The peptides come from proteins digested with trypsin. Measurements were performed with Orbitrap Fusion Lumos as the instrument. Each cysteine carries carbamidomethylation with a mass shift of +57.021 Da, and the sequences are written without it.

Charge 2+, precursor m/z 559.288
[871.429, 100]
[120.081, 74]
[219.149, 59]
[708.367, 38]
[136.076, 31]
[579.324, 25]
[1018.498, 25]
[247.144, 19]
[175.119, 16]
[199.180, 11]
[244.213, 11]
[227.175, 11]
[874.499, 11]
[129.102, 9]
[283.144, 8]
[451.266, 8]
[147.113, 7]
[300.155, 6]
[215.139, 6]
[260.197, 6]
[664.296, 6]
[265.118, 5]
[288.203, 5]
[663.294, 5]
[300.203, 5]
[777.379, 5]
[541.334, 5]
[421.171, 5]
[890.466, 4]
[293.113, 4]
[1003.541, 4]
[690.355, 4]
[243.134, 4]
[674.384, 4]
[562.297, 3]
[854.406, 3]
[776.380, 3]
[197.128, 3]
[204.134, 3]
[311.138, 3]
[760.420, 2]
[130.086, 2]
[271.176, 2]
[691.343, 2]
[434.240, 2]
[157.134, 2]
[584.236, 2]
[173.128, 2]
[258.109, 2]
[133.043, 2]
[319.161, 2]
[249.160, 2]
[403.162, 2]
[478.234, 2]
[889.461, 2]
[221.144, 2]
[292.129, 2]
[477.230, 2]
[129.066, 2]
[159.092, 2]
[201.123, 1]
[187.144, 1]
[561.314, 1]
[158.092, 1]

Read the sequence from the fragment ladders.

The precursor is at m/z 559.288, its charge is 2+, and its neutral mass is 1116.561 Da.

y series | from C-terminus | start H2O + H+ (19.018):
y1 175.119: +156.101 = R
y2 288.203: +113.084 = L/I
y3 451.266: +163.063 = Y
y4 579.324: +128.058 = Q
y5 708.367: +129.043 = E
y6 871.429: +163.062 = Y
y7 1018.498: +147.069 = F
The whole peptide (MH+) lies 99.07 above the last y ion, matching V

This spectrum was matched to VFYEQYIR, which has a computed mass of 1116.560 Da. The mass differences alone cannot distinguish L from I.

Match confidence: 99%
Ion assignments: {"y6": 871.429, "imm(F)": 120.081, "a2": 219.149, "y5": 708.367, "imm(Y)": 136.076, "y4": 579.324, "y7": 1018.498, "b2": 247.144, "y1": 175.119, "int FY-CO": 283.144, "y3": 451.266, "int YE-CO": 265.118, "y2": 288.203, "int YEQ": 421.171, "int YE": 293.113, "y5-H2O": 690.355, "y4-NH3": 562.297, "y6-NH3": 854.406, "int FY": 311.138, "y2-NH3": 271.176, "y5-NH3": 691.343, "y3-NH3": 434.240, "int YEQY": 584.236, "int EQ": 258.109, "int YEQ-H2O": 403.162, "int QY": 292.129, "y4-H2O": 561.314, "y1-NH3": 158.092}